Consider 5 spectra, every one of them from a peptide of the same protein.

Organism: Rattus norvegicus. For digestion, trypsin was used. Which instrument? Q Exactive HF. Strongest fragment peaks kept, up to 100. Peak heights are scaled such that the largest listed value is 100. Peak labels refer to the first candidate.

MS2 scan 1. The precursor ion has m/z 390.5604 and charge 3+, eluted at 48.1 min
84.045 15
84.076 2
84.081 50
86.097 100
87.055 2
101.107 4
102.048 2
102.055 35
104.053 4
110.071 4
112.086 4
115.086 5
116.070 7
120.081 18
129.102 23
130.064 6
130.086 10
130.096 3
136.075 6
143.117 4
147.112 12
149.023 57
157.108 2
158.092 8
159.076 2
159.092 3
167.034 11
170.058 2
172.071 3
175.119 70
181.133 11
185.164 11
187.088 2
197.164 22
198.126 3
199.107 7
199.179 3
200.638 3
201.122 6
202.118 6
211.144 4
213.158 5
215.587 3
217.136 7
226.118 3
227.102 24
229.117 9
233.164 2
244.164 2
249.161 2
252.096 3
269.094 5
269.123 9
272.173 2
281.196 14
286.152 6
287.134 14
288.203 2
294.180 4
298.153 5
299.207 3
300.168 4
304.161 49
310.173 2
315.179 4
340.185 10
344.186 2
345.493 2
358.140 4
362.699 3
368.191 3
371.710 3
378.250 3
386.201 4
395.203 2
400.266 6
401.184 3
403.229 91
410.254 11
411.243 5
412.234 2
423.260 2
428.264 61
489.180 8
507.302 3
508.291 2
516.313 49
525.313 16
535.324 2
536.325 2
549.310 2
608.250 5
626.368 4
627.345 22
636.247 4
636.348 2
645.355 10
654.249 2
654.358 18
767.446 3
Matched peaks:
immonium E-H2O 84.045
immonium K-NH3 84.081
immonium L/I 86.097
a1 101.107
immonium E 102.055
immonium R-NH3 112.086
y1-H2O 157.108
b2++ 158.092
immonium W 159.092
y1 175.119
LV-CO internal 185.164
PE-CO internal 199.107
VE-CO internal 201.122
y3++ 202.118
LP internal 211.144
LV internal 213.158
PE internal 227.102
VE internal 229.117
WL-CO internal 272.173
y2-H2O 286.152
y2-NH3 287.134
b2-NH3 298.153
WL internal 300.168
y2 304.161
b2 315.179
LPE internal 340.185
y6-H2O++ 362.699
y6++ 371.710
y3-NH3 386.201
a3 400.266
y3 403.229
b3-H2O 410.254
b3 428.264
b4-H2O 507.302
b4-NH3 508.291
y4 516.313
b4 525.313
a5 626.368
y5-H2O 627.345
b5-H2O 636.348
y5 645.355
b5 654.358
b6 767.446
Peptide candidates: {"KWLPELVER": "99%"}

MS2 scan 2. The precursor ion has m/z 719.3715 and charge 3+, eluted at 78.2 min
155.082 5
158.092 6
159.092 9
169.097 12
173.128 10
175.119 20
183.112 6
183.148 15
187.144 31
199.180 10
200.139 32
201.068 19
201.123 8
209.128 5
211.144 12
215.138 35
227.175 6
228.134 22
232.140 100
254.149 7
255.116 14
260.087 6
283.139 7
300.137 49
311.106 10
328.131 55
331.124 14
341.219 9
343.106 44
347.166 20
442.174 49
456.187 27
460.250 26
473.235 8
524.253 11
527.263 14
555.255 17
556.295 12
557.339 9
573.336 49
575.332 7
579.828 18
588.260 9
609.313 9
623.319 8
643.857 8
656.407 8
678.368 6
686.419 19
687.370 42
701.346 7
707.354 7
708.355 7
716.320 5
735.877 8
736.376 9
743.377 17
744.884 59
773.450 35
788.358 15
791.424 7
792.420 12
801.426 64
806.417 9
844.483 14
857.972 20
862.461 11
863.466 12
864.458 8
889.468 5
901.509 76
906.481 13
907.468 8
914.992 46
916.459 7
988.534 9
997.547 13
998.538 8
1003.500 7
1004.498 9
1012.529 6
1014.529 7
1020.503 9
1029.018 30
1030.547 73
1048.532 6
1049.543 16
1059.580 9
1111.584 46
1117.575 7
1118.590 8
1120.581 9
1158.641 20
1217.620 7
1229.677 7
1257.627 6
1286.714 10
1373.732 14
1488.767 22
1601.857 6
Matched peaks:
y1-NH3 158.092
SI-CO internal 173.128
y1 175.119
SI-H2O internal 183.112
LI-CO internal 199.180
AK internal 200.139
SI internal 201.123
LI internal 227.175
NL internal 228.134
y2 232.140
DSG internal 260.087
a2 300.137
b2 328.131
DSGA internal 331.124
NLI internal 341.219
C[Nethylmaleimide]N internal 343.106
y3 347.166
b3 442.174
C[Nethylmaleimide]NL internal 456.187
y4 460.250
a4 527.263
b4 555.255
y5 573.336
y11++ 579.828
y13++ 643.857
y14-H2O++ 678.368
y6 686.419
y14++ 687.370
y15-H2O++ 735.877
y15-NH3++ 736.376
y15++ 744.884
y7 773.450
y16-H2O++ 792.420
y16++ 801.426
y8 844.483
y17++ 857.972
y9 901.509
y18-NH3++ 906.481
y18++ 914.992
y10-H2O 1012.529
y19-NH3++ 1020.503
y19++ 1029.018
y10 1030.547
y11 1158.641
y12 1229.677
y13 1286.714
y14 1373.732
y15 1488.767
y16 1601.857
Peptide candidates: {"VC[Nethylmaleimide]NLIDSGAKEGASILLDGR": "99%"}

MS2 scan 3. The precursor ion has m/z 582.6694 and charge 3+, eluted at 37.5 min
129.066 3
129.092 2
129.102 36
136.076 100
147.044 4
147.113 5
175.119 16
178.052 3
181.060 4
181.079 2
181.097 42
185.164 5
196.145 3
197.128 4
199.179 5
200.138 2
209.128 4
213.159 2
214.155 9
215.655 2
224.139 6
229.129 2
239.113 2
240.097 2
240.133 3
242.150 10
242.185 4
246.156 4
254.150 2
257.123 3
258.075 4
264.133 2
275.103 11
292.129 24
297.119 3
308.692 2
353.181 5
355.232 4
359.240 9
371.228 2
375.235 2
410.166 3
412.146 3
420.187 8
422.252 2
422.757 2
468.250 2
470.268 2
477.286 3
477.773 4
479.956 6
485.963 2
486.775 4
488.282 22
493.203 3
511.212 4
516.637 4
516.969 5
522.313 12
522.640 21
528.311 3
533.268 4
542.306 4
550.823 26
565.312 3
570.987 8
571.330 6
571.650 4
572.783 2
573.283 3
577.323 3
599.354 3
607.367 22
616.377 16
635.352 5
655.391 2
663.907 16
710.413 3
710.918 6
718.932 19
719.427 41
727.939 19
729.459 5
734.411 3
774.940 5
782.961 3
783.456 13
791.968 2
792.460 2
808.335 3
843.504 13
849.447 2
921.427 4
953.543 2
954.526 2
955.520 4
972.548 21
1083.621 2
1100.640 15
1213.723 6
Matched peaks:
immonium Y 136.076
y1 175.119
QL-CO internal 214.155
y2-NH3 229.129
QL internal 242.150
IK internal 242.185
y2 246.156
QQ internal 257.123
a2 264.133
b2-NH3 275.103
b2 292.129
y5++ 308.692
QLI internal 355.232
y3 359.240
IKE internal 371.228
b3 420.187
y7++ 422.252
y7++ 13C 422.757
y4-H2O 470.268
y8-H2O++ 477.773
y8++ 486.775
y4 488.282
y13+++ 528.311
b4 533.268
y9-NH3++ 542.306
y9++ 550.823
y5-NH3 599.354
y10++ 607.367
y5 616.377
y11-NH3++ 655.391
y11++ 663.907
y12-H2O++ 718.932
y12-NH3++ 719.427
y12++ 727.939
y6 729.459
y13-H2O++ 782.961
y13-NH3++ 783.456
y13++ 791.968
y7 843.504
y8-NH3 955.520
y8 972.548
y9-NH3 1083.621
y9 1100.640
y10 1213.723
Peptide candidates: {"YQQLIKENLKEIAR": "99%"}

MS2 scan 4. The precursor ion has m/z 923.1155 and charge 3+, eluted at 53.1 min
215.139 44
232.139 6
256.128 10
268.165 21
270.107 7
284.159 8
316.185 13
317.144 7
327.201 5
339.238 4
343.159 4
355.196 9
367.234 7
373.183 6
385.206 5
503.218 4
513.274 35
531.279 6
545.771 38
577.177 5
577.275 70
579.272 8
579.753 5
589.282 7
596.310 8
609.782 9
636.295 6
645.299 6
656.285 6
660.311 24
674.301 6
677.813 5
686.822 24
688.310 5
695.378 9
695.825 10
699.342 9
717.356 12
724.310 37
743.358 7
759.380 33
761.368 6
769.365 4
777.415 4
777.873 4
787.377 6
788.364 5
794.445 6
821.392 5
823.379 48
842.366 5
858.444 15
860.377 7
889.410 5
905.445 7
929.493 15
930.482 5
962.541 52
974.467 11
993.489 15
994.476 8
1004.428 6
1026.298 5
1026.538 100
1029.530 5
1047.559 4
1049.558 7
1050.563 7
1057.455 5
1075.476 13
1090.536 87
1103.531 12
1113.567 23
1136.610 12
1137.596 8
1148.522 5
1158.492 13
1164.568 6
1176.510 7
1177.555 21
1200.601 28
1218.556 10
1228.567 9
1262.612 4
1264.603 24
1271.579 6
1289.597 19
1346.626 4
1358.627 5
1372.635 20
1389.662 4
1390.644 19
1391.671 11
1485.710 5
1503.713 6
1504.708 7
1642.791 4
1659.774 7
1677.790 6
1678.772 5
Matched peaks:
b2 215.139
y2 232.139
SPA internal 256.128
PAV internal 268.165
b3 316.185
TSQ internal 317.144
SSPA internal 343.159
SPAV internal 355.196
PAVV internal 367.234
b4-H2O 385.206
y5-CH4SO 513.274
b5 531.279
y10++ 545.771
y5 577.275
y11++ 589.282
b10++ 609.782
b11-H2O++ 636.295
b11++ 645.299
y6-CH4SO 660.311
b12-H2O++ 686.822
b12++ 695.825
b6-H2O 699.342
b6 717.356
y6 724.310
b13-H2O++ 743.358
y7-CH4SO 759.380
b14-NH3++ 787.377
y7 823.379
y8-CH4SO 858.444
y9 993.489
y10-CH4SO 1026.538
y10 1090.536
b9 1103.531
y11-CH4SO 1113.567
y11 1177.555
y12-CH4SO 1200.601
b10 1218.556
y12 1264.603
b11-H2O 1271.579
b11 1289.597
b12-H2O 1372.635
b12 1390.644
b13-H2O 1485.710
b13 1503.713
b13 13C 1504.708
b15-H2O 1659.774
b15 1677.790
Peptide candidates: {"TITSQWKEEDATLSSPAVVM[Oxidation]PTM[Oxidation]GR": "99%"}

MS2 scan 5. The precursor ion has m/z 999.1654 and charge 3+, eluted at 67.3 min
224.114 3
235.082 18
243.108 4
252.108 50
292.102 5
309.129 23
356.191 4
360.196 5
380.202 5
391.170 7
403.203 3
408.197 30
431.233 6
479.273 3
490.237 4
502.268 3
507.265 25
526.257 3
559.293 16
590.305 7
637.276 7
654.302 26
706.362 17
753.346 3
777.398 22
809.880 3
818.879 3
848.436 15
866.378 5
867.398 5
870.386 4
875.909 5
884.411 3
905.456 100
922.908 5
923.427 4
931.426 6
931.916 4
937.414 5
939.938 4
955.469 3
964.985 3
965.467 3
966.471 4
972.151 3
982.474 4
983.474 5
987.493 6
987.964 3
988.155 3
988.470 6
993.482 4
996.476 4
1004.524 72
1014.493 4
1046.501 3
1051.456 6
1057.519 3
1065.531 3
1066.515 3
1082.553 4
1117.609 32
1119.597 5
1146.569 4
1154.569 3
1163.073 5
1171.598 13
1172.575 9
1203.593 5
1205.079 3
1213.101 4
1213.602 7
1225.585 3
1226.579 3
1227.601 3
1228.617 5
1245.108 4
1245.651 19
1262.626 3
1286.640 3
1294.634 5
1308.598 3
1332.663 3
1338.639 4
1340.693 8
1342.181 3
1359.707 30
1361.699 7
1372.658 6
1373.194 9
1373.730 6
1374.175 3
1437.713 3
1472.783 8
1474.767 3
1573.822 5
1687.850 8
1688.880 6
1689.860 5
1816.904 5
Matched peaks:
a2 224.114
b2-NH3 235.082
NQ internal 243.108
b2 252.108
b3-NH3 292.102
b3 309.129
LNQ internal 356.191
y3 360.196
a4 380.202
b4-NH3 391.170
b4 408.197
y4 431.233
a5 479.273
b5-NH3 490.237
y5 502.268
b5 507.265
PDANK internal 526.257
y6 559.293
b6-CH4SO 590.305
b6-NH3 637.276
b6 654.302
y7 706.362
b14-H2O++ 753.346
y8 777.398
b15-H2O++ 809.880
b15++ 818.879
y9 848.436
b8 866.378
b16-NH3++ 867.398
b16++ 875.909
y10 905.456
b17-NH3++ 931.426
b9 937.414
b17++ 939.938
y11-NH3 987.493
b18-NH3++ 987.964
b18-NH3++ 13C 988.470
prec-NH3+++ 993.482
b18++ 996.476
y11 1004.524
b10 1051.456
b20-H2O++ 1065.531
y12 1117.609
y23-NH3++ 1163.073
y23++ 1171.598
y24-CH4SO++ 1213.101
y24-CH4SO++ 13C 1213.602
y24++ 1245.108
y13 1245.651
y25++ 1294.634
b12 1308.598
b27-NH3++ 1338.639
y14 1359.707
y15 1472.783
y16 1573.822
y18 1816.904
Peptide candidates: {"NHGVVM[Oxidation]PDANKENTLNQLVGAAFGAAGQR": "99%"}

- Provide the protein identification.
  Methylmalonate-semialdehyde/malonate-semialdehyde dehydrogenase [acylating], mitochondrial (Aldh6a1, Q02253).

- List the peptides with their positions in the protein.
  YQQLIKENLKEIAR (108-121), NHGVVMPDANKENTLNQLVGAAFGAAGQR (288-316), KWLPELVER (331-339), VCNLIDSGAKEGASILLDGR (367-386), TITSQWKEEDATLSSPAVVMPTMGR (511-535).

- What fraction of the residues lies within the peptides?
  The sequence coverage is 97 of 535 residues, equal to 18%.